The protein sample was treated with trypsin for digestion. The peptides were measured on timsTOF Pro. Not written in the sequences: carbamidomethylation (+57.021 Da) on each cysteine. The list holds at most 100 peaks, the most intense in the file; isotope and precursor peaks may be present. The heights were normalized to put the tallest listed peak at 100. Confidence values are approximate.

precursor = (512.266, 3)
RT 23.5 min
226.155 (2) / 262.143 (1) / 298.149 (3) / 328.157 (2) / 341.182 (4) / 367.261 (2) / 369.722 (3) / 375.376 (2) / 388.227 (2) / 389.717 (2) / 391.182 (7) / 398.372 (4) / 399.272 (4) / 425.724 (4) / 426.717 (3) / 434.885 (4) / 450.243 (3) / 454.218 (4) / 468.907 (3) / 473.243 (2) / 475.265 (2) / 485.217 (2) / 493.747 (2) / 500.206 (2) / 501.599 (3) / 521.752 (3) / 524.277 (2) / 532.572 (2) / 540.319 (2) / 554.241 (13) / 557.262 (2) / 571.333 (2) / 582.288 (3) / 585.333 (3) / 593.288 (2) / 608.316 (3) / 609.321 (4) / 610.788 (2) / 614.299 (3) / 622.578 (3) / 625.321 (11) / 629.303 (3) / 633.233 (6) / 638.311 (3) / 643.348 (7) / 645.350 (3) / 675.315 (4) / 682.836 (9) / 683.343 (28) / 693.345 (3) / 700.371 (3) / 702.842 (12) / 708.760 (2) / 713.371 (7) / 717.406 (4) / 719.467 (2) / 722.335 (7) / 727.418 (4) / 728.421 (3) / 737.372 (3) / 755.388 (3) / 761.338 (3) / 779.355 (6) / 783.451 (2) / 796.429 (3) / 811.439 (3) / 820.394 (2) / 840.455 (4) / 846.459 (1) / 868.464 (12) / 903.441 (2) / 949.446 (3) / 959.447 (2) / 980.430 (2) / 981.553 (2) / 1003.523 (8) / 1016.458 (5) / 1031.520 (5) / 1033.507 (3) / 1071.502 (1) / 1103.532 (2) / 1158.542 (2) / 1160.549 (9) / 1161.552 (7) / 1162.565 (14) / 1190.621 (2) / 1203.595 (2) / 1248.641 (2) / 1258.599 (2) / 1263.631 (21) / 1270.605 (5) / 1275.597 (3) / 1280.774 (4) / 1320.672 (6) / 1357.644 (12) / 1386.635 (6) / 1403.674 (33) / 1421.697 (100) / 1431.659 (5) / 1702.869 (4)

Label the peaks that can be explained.
- y2, 262.143
- b8-H2O++, 369.722
- y3, 391.182
- y4, 554.241
- b7, 643.348
- y13++, 682.836
- y14-NH3++, 702.842
- y6, 722.335
- y7-H2O, 761.338
- y7, 779.355
- b9-NH3, 796.429
- y9, 949.446
- b11, 981.553
- y11, 1162.565
- y12, 1263.631
- y14-H2O, 1403.674
- y14, 1421.697

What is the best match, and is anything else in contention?
#1 IGTTGRGIGPAYEDK, 99%

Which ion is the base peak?
At m/z 1421.697 the ion is y14, which denotes the last 14 residues (GTTGRGIGPAYEDK), charge 1+.

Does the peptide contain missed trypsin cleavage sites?
1 in total, after R6.